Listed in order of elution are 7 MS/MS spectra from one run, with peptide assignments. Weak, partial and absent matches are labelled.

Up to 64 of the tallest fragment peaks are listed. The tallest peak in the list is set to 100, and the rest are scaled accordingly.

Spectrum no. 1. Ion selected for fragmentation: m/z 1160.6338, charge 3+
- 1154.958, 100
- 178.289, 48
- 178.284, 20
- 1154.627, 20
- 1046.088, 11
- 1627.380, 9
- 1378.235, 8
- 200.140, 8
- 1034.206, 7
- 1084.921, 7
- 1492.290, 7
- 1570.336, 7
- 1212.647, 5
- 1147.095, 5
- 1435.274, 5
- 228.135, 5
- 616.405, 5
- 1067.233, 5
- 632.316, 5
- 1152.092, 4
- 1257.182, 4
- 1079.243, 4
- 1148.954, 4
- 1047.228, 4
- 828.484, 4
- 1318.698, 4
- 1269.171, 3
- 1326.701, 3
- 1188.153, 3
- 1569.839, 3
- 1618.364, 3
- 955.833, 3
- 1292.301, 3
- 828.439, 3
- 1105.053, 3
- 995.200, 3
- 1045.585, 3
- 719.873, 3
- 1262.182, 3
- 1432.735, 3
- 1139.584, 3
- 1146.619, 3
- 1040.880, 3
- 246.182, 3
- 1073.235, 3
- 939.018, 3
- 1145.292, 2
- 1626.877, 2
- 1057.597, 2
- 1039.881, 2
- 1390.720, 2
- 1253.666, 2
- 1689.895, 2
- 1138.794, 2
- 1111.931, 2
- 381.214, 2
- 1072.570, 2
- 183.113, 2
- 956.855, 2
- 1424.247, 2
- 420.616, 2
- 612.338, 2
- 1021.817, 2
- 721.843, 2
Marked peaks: a2 = 200.14, b2 = 228.14, y2 = 246.18, b4-NH3 = 381.21, b6 = 612.34, y6 = 616.41, y8 = 828.48, y17++ = 939.02, y19++ = 1046.09, y29+++ = 1047.23, y30+++ = 1084.92, b21-H2O++ = 1147.10, precursor-H2O+++ = 1154.63, precursor-NH3+++ = 1154.96, b22++ = 1212.65, b23-NH3++ = 1253.67, y23++ = 1257.18, b23++ = 1262.18, b24++ = 1326.70, y25++ = 1378.24, b26-NH3++ = 1424.25, b26++ = 1432.74, y27++ = 1492.29, y29++ = 1570.34, y30-NH3++ = 1618.36, y30++ = 1626.88, y30++ M+1 = 1627.38
Leading candidate: QVIGVDINQHAVDTIN(deam)RGEIHIVEPDLASVVK, 0.70

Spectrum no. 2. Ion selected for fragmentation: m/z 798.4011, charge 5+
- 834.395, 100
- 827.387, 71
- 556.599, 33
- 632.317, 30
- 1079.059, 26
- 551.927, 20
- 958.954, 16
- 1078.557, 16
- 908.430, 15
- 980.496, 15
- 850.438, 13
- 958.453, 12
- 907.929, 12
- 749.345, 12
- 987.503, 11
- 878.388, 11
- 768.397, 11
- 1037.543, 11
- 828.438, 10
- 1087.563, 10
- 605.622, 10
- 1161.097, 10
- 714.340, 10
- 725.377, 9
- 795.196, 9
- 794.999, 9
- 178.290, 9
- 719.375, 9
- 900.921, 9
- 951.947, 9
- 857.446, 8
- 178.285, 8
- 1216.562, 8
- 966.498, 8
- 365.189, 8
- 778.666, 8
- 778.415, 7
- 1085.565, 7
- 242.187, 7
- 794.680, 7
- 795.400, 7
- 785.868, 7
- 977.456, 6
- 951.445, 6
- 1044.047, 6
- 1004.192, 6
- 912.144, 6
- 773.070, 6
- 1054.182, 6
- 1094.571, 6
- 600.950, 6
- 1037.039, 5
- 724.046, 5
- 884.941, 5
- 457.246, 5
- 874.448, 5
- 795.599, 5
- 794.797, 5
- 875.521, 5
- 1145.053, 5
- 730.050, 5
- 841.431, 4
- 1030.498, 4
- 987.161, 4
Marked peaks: int(KL) = 242.19, b6++ = 365.19, y14+++ = 556.60, y15+++ = 605.62, b5 = 632.32, y12++ = 714.34, int(PYITFP) = 719.38, b19+++ = 725.38, y13++ = 785.87, precursor-H2O^5 = 794.80, precursor-NH3^5 = 795.00, precursor-NH3^5 M+1 = 795.20, precursor-NH3^5 M+2 = 795.40, precursor-NH3^5 M+3 = 795.60, b7 = 828.44, y14++ = 834.40, b15-H2O++ = 841.43, b15++ = 850.44, y15++ = 907.93, y15++ M+1 = 908.43, y16++ = 958.45, y16++ M+1 = 958.95, b17++ = 980.50, b9 = 1030.50, b18++ = 1037.04, b18++ M+1 = 1037.54, y27+++ = 1054.18, b19-H2O++ = 1078.56, b19-NH3++ = 1079.06, b19++ = 1087.56, y19++ = 1145.05, b20++ = 1161.10, b11 = 1216.56
Leading candidate: DRFNVPVSDADIEKLPYITFPE(me)GSEEHTYLHAQR, 0.30

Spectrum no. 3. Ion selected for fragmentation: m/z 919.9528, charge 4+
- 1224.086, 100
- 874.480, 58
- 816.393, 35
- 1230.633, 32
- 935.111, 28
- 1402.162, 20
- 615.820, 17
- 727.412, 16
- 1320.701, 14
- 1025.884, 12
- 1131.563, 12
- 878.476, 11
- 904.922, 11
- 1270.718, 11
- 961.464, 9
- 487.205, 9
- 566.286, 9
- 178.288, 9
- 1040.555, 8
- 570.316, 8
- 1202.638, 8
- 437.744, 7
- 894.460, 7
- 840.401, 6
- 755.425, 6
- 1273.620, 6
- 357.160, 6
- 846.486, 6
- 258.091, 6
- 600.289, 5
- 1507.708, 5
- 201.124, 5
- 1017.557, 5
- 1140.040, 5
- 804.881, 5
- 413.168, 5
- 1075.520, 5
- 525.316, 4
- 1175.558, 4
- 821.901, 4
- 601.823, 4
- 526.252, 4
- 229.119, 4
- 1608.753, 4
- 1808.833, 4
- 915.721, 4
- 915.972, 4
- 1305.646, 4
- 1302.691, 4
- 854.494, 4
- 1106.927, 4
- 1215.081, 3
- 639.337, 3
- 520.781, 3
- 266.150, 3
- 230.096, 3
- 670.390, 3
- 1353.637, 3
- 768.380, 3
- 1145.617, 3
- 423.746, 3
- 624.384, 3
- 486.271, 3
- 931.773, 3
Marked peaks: int(EV-CO) = 201.12, int(EV) = 229.12, int(PC(cam)-CO) = 230.10, int(PC(cam)) = 258.09, int(PC(cam)V) = 357.16, int(PAED) = 413.17, y5 = 525.32, int(PAEDL) = 526.25, b10++ = 566.29, b11++ = 615.82, y6 = 624.38, int(PAEDLI) = 639.34, y7 = 755.43, y15++ = 804.88, y23+++ = 816.39, b15++ = 821.90, y16++ = 840.40, y8 = 854.49, y17++ = 904.92, y26+++ = 935.11, y18++ = 961.46, y9 = 1017.56, y20++ = 1075.52, b10 = 1131.56, y21++ = 1140.04, y11 = 1145.62, y22++ = 1175.56, y23-H2O++ = 1215.08, y23++ = 1224.09, b11 = 1230.63, y24++ = 1273.62, y12 = 1305.65, y25++ = 1353.64, y26++ = 1402.16, y14 = 1507.71, y15 = 1608.75, y17 = 1808.83
Leading candidate: KLAEVT(fo)GFPC(cam)VPAEDLIEATSDC(cam)GAYVMVHGALK, 0.70 or (fo)-KLAEVTGFPC(cam)VPAEDLIEATSDC(cam)GAYVMVHGALK, 0.05

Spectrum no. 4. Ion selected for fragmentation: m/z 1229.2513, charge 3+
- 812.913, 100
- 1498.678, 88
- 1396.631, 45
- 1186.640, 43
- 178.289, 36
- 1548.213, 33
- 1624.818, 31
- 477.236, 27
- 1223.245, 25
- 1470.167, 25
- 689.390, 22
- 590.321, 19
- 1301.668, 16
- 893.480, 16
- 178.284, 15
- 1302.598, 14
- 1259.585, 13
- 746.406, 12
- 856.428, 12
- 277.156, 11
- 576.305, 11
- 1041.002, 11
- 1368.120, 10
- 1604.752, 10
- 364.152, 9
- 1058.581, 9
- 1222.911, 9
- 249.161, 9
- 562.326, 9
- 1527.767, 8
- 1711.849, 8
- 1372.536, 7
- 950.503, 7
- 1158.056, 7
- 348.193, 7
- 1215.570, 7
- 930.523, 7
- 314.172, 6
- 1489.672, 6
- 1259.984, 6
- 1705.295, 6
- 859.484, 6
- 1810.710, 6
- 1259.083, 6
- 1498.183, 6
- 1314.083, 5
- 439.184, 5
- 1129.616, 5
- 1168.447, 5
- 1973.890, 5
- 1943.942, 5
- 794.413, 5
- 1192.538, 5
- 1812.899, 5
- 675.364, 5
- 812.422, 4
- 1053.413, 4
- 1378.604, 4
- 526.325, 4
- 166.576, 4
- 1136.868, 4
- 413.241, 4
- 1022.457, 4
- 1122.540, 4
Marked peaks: a2 = 249.16, b2 = 277.16, int(AEL) = 314.17, b3 = 348.19, int(YAE) = 364.15, int(AELV) = 413.24, b4 = 477.24, a5 = 562.33, b5 = 590.32, y6 = 675.36, b6 = 689.39, b7 = 746.41, y17++ = 812.42, y8 = 859.48, b8 = 893.48, y9 = 930.52, b9 = 950.50, y11 = 1058.58, y12 = 1129.62, y13 = 1186.64, precursor-H2O+++ = 1223.25, y25++ = 1259.59, b27++ = 1378.60, y34++ = 1705.30
Leading candidate: IYAELVGFGMSSDAYHM(ox)SSPPENGAGAALAMANALR, 0.35

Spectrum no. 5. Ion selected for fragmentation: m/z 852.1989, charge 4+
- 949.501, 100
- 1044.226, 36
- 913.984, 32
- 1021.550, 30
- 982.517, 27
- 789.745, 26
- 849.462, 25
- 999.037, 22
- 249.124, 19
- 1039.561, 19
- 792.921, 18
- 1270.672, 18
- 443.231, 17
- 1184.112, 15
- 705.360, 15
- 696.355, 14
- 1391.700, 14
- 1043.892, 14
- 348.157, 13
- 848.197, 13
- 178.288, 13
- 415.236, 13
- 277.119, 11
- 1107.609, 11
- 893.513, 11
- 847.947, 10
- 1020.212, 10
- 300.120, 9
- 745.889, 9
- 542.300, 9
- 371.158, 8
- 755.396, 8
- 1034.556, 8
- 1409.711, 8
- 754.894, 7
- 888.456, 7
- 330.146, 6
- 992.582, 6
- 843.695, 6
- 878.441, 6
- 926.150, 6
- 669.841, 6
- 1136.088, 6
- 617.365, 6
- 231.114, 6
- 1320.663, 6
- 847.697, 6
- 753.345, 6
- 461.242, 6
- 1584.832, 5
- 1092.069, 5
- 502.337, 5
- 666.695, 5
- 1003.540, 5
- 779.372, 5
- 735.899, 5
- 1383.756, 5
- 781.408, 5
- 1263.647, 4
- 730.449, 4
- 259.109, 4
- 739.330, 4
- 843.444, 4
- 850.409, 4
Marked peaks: y10-NH3++ = 542.30, y14++ = 735.90, y15++ = 792.92, precursor-H2O++++ = 847.70, precursor-NH3++++ = 847.95, precursor-NH3++++ M+1 = 848.20, y16++ = 849.46, y15 = 1584.83
Leading candidate: ELGANVIAIGC(cam)EPNGVNINAE(me)VGATDVRALQAR, 0.20 or ELGANVIAIGC(cam)EPNGVNINAEVGATDVR(me)ALQAR, 0.10 or ELGANVIAIGC(cam)EPNGVNINAEVGATD(me)VRALQAR, 0.05

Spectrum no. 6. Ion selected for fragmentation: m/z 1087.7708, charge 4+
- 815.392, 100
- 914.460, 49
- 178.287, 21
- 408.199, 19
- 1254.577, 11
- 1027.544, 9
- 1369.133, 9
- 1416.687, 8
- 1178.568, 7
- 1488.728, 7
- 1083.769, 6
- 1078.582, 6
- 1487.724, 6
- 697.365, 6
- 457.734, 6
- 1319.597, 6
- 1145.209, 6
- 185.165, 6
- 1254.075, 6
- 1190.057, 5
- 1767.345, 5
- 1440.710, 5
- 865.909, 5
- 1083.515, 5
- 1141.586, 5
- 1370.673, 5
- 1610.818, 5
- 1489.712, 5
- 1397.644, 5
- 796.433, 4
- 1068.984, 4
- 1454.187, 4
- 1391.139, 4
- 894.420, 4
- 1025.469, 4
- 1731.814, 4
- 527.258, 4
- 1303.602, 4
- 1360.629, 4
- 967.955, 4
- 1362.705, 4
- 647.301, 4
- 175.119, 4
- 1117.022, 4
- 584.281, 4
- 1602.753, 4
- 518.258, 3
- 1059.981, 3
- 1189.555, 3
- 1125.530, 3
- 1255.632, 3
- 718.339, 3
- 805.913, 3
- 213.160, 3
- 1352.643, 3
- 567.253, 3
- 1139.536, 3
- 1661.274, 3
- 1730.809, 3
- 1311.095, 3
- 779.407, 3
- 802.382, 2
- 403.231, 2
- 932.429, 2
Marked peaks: y1 = 175.12, a2 = 185.17, b2 = 213.16, y3 = 403.23, y7++ = 408.20, y8++ = 457.73, y4 = 518.26, y5 = 647.30, y6 = 718.34, y15++ = 805.91, y7 = 815.39, b16++ = 865.91, b17++ = 894.42, y8 = 914.46, b18++ = 967.96, b19++ = 1025.47, y9 = 1027.54, b20-H2O++ = 1059.98, b20++ = 1068.98, b21-NH3++ = 1117.02, b21++ = 1125.53, y10 = 1141.59, b22++ = 1189.56, b22++ M+1 = 1190.06, b23++ = 1254.08, b23++ M+1 = 1254.58, y11 = 1255.63, b12 = 1303.60, b24-NH3++ = 1311.10, b24++ = 1319.60, y12-NH3 = 1352.64, b25-NH3++ = 1360.63, b25++ = 1369.13, b26++ = 1397.64, b13 = 1416.69, y13 = 1440.71, b27++ = 1454.19, b14 = 1487.72, b14 M+1 = 1488.73, b28++ = 1489.71, b15 = 1602.75, y15 = 1610.82, b16 = 1730.81, b16 M+1 = 1731.81
Leading candidate: IVEDMASGLSHYLADQGFDSLQEMVGLANNNIVPAEDLDR with an M+1 precursor, 0.90
From protein: NAD-dependent dihydropyrimidine dehydrogenase subunit PreA (preA, Q8X643); Species: Escherichia coli; Residues whose order the peaks leave open: I1-V2, E3-Y12, L38-D39

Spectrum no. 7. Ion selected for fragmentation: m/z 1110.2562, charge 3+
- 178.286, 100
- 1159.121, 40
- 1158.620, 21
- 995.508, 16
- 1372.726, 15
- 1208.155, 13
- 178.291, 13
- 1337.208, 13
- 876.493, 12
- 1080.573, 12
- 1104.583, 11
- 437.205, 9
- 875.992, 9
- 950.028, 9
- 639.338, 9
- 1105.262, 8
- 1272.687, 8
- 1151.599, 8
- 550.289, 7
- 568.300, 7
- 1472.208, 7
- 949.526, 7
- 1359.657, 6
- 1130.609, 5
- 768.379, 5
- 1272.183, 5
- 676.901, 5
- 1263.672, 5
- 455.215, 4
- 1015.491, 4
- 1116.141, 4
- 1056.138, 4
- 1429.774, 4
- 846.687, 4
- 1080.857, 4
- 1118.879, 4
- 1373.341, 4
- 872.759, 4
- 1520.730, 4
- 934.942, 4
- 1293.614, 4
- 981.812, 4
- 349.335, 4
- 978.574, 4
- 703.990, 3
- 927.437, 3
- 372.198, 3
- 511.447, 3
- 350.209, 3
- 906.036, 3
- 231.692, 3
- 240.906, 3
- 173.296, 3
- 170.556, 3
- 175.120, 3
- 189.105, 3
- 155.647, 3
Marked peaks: b4-NH3 = 455.22, b5-NH3 = 568.30, b6-NH3 = 639.34, y13++ = 676.90, b7-NH3 = 768.38, y17++ = 875.99, y17++ M+1 = 876.49, y18++ = 949.53, y18++ M+1 = 950.03, b9-H2O = 995.51, y20++ = 1080.57, precursor-NH3+++ = 1104.58, b11-H2O = 1151.60, y22++ = 1158.62, y22++ M+1 = 1159.12, y23++ = 1208.16, y24-H2O++ = 1263.67, y24++ = 1272.69, y25++ = 1337.21, y26++ = 1372.73
Leading candidate: QLETLAEQ(deam)VGVDFFPSDVGQKPVDIVNAALK, 0.40 or QLETLAEQVGVDFFPSDVGQKPVDIVNAALK with an M+1 precursor, 0.35 or Q(deam)LETLAEQVGVDFFPSDVGQKPVDIVNAALK, 0.10
From protein: Signal recognition particle protein (ffh, P0AGD9); Species: Escherichia coli

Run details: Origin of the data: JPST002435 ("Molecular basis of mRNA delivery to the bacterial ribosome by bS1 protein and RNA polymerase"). Sample source (organism): Escherichia coli. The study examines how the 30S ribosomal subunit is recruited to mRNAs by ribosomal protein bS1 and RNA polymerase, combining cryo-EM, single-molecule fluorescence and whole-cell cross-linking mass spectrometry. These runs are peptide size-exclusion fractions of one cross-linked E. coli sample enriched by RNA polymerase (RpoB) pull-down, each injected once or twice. Whole-cell cross-linking of E. coli, RpoB pull-down, digestion, peptide size-exclusion chromatography fractionation; LC-MS/MS on Orbitrap Fusion Lumos. The sample: fraction: peptide SEC fraction 5. Cleaved with trypsin. Measured on Orbitrap Fusion Lumos (HCD).